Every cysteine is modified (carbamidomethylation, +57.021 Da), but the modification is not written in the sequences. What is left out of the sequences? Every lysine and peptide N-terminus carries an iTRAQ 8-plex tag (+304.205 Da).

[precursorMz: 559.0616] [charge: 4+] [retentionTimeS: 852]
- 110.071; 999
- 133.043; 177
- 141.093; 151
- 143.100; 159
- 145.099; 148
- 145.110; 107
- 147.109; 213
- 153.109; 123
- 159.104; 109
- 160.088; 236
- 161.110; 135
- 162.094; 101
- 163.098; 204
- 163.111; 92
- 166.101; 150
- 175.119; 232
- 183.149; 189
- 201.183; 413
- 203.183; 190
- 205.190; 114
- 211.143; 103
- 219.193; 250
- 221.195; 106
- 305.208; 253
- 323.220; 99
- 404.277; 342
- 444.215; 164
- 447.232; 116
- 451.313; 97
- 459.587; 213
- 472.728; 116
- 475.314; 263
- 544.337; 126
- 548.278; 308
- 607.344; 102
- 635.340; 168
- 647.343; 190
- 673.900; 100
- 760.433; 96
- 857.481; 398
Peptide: VACHDGKPLVTGSGAR - 0.99
Mods: only the fixed ones | Theoretical neutral mass: 2232.2258 Da | Error: -3.8 ppm | Bonds covered: 11 of 15 | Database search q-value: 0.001
Assignments: 175.119 y1, 447.232 y5, 548.278 y6, 647.343 y7, 760.433 y8, 857.481 y9, 673.900 y11^2, 404.277 b1, 475.314 b2, 635.340 b3, 444.215 b5^2, 472.728 b6^2, 459.587 b7^3, 607.344 a3, 183.149 internal-PL-CO, 211.143 internal-PL, 110.071 immonium H, 133.043 immonium C(cam), 305.208 whole tag

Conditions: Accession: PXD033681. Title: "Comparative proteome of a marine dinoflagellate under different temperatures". Organism: Prorocentrum donghaiense. The study asks how temperature changes the proteome of the marine dinoflagellate Prorocentrum donghaiense. Cultures were acclimated semi-continuously at 19, 22, 25 and 28 °C, and two biological replicates per temperature were combined in one iTRAQ 8-plex set that was fractionated before LC-MS/MS. Trizol protein extraction, reduction/alkylation, trypsin digestion, C18 desalting, iTRAQ 8-plex labelling, high-pH reversed-phase fractionation, nano-LC-MS/MS on a Q Exactive. The protease here was trypsin. Fragmentation was carried out by HCD, with Q Exactive as the instrument.